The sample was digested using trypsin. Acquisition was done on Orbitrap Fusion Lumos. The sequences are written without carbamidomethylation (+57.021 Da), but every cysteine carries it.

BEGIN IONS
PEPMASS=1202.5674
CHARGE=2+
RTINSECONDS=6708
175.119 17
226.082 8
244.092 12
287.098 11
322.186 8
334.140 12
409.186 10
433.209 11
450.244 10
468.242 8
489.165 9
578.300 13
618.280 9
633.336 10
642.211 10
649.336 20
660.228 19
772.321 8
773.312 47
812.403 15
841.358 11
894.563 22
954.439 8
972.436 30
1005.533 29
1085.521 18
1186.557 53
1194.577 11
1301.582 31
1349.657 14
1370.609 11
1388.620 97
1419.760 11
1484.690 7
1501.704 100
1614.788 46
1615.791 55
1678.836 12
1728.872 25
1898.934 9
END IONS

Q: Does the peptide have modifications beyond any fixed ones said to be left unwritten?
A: No, none to report.

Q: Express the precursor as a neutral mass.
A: 2403.120 Da, where the mass equals 2 times (m/z − 1.00728).

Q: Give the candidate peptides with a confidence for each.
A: QDFDGNLLLSDTLCYAQQFR - 99%

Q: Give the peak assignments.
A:
y12 1501.704
y11 1388.620
y13 iso1 1615.791
y9 1186.557
b7-NH3 773.312
y13 1614.788
y10 1301.582
y7 972.436
y5 649.336
b6-NH3 660.228
y8 1085.521
y1 175.119
y6 812.403
y4 578.300
b2 244.092
DGN internal 287.098
y11-H2O 1370.609
y3 450.244
y16 1898.934
b4-NH3 489.165
b2-H2O 226.082
b7-H2O 772.321
y2 322.186
y12-NH3 1484.690

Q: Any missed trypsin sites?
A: Count: 0.